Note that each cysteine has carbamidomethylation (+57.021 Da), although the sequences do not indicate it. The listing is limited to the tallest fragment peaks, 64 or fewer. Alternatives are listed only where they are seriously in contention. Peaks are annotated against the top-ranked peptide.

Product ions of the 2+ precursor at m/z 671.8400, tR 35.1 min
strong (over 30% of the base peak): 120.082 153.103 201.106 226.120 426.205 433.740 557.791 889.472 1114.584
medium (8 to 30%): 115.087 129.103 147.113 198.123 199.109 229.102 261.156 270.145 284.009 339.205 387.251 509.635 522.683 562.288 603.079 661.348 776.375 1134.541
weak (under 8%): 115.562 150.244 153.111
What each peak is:
147.113: y1
261.156: y2
562.288: y5
661.348: y6
776.375: y7
889.472: y8
1114.584: y10
557.791: y10^2+
229.102: b2
129.103: y1-H2O
201.106: a2
339.205: int. PQL
Ranked matches:
  PMPQLDVTEANK (very strong)
Mods: none | Chemical formula: C57H95N15O20S | Source protein: tRNA selenocysteine 1-associated protein 1 (TRNAU1AP, Q9NX07) | Residues: 244-255 | Observed mass: 1341.665 Da | Order not shown by the fragments: P1-M2, P3-Q4, T8-A10

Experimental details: Sample species: Homo sapiens. Fragmentation was done with HCD.